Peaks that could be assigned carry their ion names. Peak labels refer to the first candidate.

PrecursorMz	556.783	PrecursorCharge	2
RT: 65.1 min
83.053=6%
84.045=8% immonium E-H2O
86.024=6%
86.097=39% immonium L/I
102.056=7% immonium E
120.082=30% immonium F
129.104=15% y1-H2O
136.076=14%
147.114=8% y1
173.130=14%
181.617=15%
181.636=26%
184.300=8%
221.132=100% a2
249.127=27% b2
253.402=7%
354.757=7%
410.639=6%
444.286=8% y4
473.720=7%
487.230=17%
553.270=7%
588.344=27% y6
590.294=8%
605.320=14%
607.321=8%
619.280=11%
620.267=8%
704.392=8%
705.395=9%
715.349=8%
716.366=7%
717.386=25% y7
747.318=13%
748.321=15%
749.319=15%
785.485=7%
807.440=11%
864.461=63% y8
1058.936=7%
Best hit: TFFESGPSLK (0.99)
Molecular formula: C52H77N11O16 | Explained intensity: 55% | Bonds covered: 5 of 9 | Observed mass: 1111.551 Da | Peptide ends: one end was not made by the enzyme | Order not shown by the fragments: T1-F2, S5-G6, P7-L9

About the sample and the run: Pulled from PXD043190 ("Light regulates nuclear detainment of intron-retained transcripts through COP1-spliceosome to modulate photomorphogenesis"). The sample originates from Arabidopsis thaliana. The digesting enzyme was trypsin. Instrument: Orbitrap Fusion, HCD.